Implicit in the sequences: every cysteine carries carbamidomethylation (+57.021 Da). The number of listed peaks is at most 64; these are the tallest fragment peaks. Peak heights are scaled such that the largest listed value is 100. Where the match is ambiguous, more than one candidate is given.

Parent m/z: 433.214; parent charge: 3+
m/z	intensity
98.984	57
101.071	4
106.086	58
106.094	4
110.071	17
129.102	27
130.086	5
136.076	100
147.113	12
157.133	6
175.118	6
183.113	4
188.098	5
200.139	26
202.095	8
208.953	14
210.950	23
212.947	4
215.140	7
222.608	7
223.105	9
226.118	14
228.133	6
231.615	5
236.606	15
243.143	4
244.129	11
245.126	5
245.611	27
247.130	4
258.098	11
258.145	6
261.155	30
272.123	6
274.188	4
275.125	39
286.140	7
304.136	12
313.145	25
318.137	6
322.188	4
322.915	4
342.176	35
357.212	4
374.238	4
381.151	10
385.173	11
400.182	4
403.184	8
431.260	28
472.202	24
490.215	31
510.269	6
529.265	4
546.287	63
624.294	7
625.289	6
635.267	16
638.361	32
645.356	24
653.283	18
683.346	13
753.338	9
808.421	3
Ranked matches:
- HHQSYVDGLNK | 99%
Modified residues: none
Chemical formula: C56H84N18O18
Matched intensity: 59%
Bonds covered: 9 of 10
Precursor neutral mass: 1296.620 Da
Annotated peaks:
* 147.113 = y1
* 261.155 = y2
* 374.238 = y3
* 431.260 = y4
* 546.287 = y5
* 645.356 = y6
* 808.421 = y7
* 275.125 = b2
* 403.184 = b3
* 202.095 = b3^2
* 490.215 = b4
* 245.611 = b4^2
* 653.283 = b5
* 129.102 = y1-H2O
* 130.086 = y1-NH3
* 243.143 = y2-H2O
* 244.129 = y2-NH3
* 357.212 = y3-NH3
* 529.265 = y5-NH3
* 385.173 = b3-H2O
* 472.202 = b4-H2O
* 236.606 = b4-H2O^2
* 635.267 = b5-H2O
* 318.137 = b5-H2O^2
* 247.130 = a2
* 200.139 = int LN-CO
* 228.133 = int LN
* 272.123 = int VDG
* 286.140 = int DGL
* 400.182 = int DGLN
* 101.071 = imm. Q
* 110.071 = imm. H
* 136.076 = imm. Y

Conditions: The sample comes from Bacillus atrophaeus ATCC 9372. Recorded for this sample: strain: ATCC 9372; material: spores; extract: SDS-PAGE single band, trypsin digest. Enzyme used for proteolysis: trypsin. The instrument was Q Exactive HF.